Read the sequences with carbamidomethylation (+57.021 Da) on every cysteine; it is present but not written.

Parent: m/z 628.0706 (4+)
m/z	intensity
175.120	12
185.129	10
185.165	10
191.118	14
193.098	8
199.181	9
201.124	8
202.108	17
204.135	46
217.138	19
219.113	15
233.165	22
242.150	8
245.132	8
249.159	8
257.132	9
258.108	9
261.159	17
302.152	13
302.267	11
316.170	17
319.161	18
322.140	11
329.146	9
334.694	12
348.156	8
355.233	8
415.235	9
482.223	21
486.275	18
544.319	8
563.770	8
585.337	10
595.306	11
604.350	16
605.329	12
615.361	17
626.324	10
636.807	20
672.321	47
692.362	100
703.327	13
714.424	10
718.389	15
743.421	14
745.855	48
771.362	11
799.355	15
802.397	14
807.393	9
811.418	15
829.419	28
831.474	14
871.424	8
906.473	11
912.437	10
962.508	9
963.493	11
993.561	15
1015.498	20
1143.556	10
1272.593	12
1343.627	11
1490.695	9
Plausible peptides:
  VAMLAVTGYLFAEQWHPLYDGK [almost certain, 99%]
Modified residues: none | Chemical formula: C119H173N27O31S | Precursor error: +0.9 ppm | Backbone bonds with an ion: 18 of 21 | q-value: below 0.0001 | Taxon: Ectocarpus siliculosus | Precursor neutral mass: 2508.253 Da | Order not fixed by the main ion series: V1-M3, G21-K22
Annotated peaks: 185.129 (int. LA), 191.118 (int. FA-CO), 201.124 (int. VT), 204.135 (y2), 217.138 (int. ML-CO), 219.113 (int. FA), 233.165 (int. LF-CO), 245.132 (int. ML), 258.108 (int. EQ), 261.159 (int. LF), 302.152 (b3), 316.170 (int. AML), 319.161 (y3), 322.140 (int. TGY), 329.146 (int. AEQ), 348.156 (int. FAE), 415.235 (b4), 482.223 (y4), 486.275 (b5), 563.770 (y9-NH3++), 585.337 (b6), 595.306 (y5), 636.807 (y10++), 672.321 (y11++), 692.362 (y6), 743.421 (b8), 745.855 (y12++), 802.397 (y13++), 811.418 (y7-H2O), 829.419 (y7), 906.473 (b9), 912.437 (y15++), 1015.498 (y8), 1143.556 (y9), 1272.593 (y10), 1343.627 (y11), 1490.695 (y12)

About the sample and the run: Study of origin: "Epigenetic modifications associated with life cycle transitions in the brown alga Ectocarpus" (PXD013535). The sample was taken from Ectocarpus siliculosus. Experimental condition: strain: Ec32; material: histones from isolated nuclei; extract: acid-extracted histones, SDS-PAGE gel band, protease digest. The protease here was trypsin. Instrument: Q Exactive HF-X, HCD.